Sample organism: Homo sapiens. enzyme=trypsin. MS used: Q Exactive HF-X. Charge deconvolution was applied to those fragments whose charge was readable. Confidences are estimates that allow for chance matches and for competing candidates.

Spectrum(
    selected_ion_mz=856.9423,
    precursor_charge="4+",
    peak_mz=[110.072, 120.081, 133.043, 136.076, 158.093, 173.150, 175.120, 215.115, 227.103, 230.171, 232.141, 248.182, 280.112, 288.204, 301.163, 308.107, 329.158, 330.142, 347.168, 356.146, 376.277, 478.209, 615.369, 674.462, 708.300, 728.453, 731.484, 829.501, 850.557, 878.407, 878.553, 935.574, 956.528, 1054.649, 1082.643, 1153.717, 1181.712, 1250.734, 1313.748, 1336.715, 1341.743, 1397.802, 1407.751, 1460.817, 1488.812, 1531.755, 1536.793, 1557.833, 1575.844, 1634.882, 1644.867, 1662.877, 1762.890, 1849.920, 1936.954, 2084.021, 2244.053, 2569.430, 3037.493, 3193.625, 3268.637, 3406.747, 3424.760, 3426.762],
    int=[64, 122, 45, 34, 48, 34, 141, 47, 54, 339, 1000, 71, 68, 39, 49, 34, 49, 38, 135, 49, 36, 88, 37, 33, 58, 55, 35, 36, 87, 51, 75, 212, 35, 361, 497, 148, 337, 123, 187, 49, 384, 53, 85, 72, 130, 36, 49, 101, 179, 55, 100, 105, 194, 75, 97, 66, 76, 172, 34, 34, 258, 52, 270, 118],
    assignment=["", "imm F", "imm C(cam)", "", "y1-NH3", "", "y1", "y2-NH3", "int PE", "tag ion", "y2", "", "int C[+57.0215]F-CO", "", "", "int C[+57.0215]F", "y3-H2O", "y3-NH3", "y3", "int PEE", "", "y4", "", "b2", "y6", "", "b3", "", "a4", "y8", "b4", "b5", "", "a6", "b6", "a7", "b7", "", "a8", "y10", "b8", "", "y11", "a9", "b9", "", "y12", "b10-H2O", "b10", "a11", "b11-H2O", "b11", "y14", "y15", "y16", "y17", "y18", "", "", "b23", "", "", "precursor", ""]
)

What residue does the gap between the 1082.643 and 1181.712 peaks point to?
Spacing 99.069 -> valine (V), residue mass 99.068.

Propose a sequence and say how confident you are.
[+229.1629]-SK[+229.1629]GFGFVC[+57.0215]FSSPEEATK[+229.1629]AVTEMN[+0.9840]GR
Confidence in the match: secure, 99%

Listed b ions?
b2, b3, b4, b5, b6, b7, b8, b9, b10, b11 and b23.

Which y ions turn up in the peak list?
y1, y2, y3, y4, y6, y8, y10, y11, y12, y14, y15, y16, y17 and y18.